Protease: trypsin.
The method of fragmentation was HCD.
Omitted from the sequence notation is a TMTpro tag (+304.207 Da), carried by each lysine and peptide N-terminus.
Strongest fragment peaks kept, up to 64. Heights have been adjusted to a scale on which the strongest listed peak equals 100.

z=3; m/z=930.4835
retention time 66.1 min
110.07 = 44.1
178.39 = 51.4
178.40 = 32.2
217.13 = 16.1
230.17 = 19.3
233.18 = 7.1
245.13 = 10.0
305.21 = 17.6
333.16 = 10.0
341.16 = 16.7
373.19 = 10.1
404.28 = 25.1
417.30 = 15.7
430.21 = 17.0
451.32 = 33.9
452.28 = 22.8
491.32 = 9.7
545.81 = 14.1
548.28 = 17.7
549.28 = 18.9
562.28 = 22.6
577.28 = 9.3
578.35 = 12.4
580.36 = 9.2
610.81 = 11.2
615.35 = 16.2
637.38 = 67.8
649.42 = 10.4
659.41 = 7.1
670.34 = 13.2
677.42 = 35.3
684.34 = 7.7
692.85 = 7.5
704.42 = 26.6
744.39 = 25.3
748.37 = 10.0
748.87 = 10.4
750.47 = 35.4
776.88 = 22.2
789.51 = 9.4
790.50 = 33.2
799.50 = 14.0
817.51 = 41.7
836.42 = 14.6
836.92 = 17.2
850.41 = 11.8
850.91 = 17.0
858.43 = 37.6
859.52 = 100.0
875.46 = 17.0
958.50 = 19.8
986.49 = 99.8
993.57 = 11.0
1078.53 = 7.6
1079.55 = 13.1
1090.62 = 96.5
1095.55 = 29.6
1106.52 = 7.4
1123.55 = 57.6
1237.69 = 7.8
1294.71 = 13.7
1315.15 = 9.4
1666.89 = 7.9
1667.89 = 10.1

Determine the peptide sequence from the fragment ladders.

Neutral precursor mass: 2788.429 Da, from m/z 930.4835 at charge 3+.

From the C-terminus, the y series, with water plus one proton (19.018) as its origin:
y1 451.32: +432.30 = K(+304.21)
y2 580.36: +129.04 = E
y3 637.38: +57.02 = G
y4 750.47: +113.09 = L/I
y6 993.57: +243.10 = a gap (could be D + Q, or E + N, or G + W, in either order)
y7 1090.62: +97.05 = P
y8 1237.69: +147.07 = F
y9 1294.71: +57.02 = G
y? 1666.89: +372.18 = a gap (residues unknown)
The gap from the last y ion to the whole peptide (MH+) is 1122.55, which corresponds to a gap (residues unknown)

With a proton (1.007) as the starting point, the b ladder from the N-terminus reads:
b1 452.28: +451.27 = F with the terminal +304.21
b2 615.35: +163.07 = Y
b3 744.39: +129.04 = E
b4 858.43: +114.04 = N
b5 986.49: +128.06 = Q
b6 1123.55: +137.06 = H

Result: FYENQH[gap 372.18]GFP[gap 243.10]LGEK, incomplete where a mass is shown. Leu and Ile weigh the same, so both are written L.

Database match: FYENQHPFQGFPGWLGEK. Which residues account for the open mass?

372.18: PFQ, 372.180 by calculation
243.10: GW, 243.101 by calculation
The whole peptide comes to 2788.426 Da, against 2788.429 measured.

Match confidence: 0.99
Annotated peaks: y1 at 451.32 | y2 at 580.36 | y3 at 637.38 | y4 at 750.47 | y6 at 993.57 | y7 at 1090.62 | y7^2 at 545.81 | y8 at 1237.69 | y9 at 1294.71 | y12 at 1666.89 | b1 at 452.28 | b2 at 615.35 | b3 at 744.39 | b4 at 858.43 | b5 at 986.49 | b6 at 1123.55 | b6^2 at 562.28 | b7^2 at 610.81 | b8^2 at 684.34 | b9^2 at 748.37 | b10^2 at 776.88 | b11^2 at 850.41 | b6-NH3 at 1106.52 | a5 at 958.50 | a6 at 1095.55 | PF-CO internal at 217.13 | PF internal at 245.13 | FQG internal at 333.16 | PGW internal at 341.16 | PFQ internal at 373.19 | PFQG internal at 430.21 | PFQGF internal at 577.28 | imm(H) at 110.07 | tag ion at 305.21 | b9^2 iso1 at 748.87 | b11^2 iso1 at 850.91 | y12 iso1 at 1667.89